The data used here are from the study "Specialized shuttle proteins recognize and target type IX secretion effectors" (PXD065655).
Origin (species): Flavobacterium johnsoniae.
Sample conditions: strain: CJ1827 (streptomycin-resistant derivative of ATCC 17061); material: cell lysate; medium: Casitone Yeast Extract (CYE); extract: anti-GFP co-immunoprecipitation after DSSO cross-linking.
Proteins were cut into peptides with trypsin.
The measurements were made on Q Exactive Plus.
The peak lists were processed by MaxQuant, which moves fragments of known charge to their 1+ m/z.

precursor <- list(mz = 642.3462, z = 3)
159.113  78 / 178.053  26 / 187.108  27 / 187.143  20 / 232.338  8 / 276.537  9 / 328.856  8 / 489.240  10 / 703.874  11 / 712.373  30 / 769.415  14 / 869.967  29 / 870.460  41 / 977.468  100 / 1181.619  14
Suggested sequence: SVTTIEIEDSKINKGYK
Certainty: possible
Fragment annotation:
a2 159.113
y12(2+) 712.373
y15(2+) 869.967
b2 187.108
y10 1181.619
y12-17(2+) 703.874